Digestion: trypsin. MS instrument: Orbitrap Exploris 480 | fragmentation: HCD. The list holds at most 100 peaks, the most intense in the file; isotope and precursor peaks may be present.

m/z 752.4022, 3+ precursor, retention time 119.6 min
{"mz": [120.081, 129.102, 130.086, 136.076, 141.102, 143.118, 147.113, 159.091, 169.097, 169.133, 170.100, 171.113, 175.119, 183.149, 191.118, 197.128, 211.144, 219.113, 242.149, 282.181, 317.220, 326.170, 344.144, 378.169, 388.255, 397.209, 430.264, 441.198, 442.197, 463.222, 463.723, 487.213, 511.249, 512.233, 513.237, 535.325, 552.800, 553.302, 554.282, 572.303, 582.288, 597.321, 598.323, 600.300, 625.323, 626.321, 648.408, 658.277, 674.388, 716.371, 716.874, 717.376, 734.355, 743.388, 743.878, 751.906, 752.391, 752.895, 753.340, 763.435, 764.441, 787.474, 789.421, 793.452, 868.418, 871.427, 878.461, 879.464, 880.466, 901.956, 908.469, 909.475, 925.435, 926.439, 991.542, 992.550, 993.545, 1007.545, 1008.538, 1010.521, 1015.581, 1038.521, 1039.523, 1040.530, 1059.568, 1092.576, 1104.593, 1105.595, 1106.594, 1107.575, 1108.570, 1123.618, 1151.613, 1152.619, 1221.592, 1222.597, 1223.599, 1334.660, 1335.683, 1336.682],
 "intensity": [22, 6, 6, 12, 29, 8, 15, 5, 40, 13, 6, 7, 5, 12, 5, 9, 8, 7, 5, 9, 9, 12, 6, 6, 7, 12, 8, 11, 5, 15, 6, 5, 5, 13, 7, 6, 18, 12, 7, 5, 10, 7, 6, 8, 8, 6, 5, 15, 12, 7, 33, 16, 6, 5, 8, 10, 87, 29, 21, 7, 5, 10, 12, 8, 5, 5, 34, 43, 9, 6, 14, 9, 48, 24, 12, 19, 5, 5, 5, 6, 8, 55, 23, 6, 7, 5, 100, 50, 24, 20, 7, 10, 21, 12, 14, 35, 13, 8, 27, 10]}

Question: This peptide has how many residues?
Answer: Peptide length = 21 residues.

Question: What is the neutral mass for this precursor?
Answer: The value is 2254.185 Da, the product of (m/z − 1.00728) and 3.

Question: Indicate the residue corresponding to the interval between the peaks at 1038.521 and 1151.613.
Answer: The gap amounts to 113.092; the matching residue is leucine or isoleucine (L/I) at residue mass 113.084.

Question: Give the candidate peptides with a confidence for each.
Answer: N[Deamidated]RAEDAPIGLIPVDSLYSPVK
How sure: very strong
Competing matches: none found

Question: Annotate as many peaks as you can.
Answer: y1 +K at 147.113 | y4 +SPV at 430.264 | y7 +SLY at 793.452 | y8 +D at 908.469 | y9 +V at 1007.545 | y10 +P at 1104.593 | y10++ at 552.800 | y19++ at 992.550 | b6 at 658.277 | b7++ +P at 378.169 | b8 +I at 868.418 | b9 +G at 925.435 | b9++ at 463.222 | b10 +L at 1038.521 | b11 +I at 1151.613 | y1-H2O at 129.102 | y1-NH3 at 130.086 | b10-NH3++ at 511.249 | a10 at 1010.521 | int(API) at 282.181 | int(DAPI) at 397.209 | immonium Y at 136.076 | b9++ M+1 at 463.723 | y10++ M+1 at 553.302 | y8 M+1 at 909.475 | b9 M+1 at 926.439 | b10 M+1 at 1039.523 | b10 M+2 at 1040.530 | y10 M+1 at 1105.595 | y10 M+2 at 1106.594 | b11 M+1 at 1152.619

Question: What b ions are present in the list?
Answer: b6, b7, b8, b9, b10 and b11.

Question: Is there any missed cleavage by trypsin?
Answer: 1, located after R2.